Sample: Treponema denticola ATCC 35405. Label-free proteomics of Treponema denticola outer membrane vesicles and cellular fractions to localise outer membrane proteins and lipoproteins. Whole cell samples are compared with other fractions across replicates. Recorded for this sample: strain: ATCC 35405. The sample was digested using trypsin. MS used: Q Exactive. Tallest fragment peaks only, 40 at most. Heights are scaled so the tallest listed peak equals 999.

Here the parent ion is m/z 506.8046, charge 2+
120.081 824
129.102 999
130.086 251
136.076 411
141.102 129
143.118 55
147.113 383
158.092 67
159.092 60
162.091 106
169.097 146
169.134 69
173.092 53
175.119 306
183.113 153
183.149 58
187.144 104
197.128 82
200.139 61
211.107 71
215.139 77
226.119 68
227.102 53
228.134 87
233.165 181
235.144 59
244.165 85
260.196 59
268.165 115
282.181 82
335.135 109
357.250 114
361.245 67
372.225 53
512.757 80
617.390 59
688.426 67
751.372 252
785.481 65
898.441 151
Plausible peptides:
1. INPALE(me)TIK: 85%
Mods: methylation on E6
Formula: C46H81N11O14
Calculated monoisotopic mass: 1011.5964 Da
Matched intensity: 35%
Bond coverage: 6 of 8
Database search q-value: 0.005
Stretches of unproven order: I1-N2, L5-E6
Peak labels:
129.10  y1-H2O
130.09  y1-NH3
147.11  y1
200.14  a2
211.11  b2-NH3
228.13  b2
260.20  y2
361.25  y3
617.39  y5
688.43  y6
785.48  y7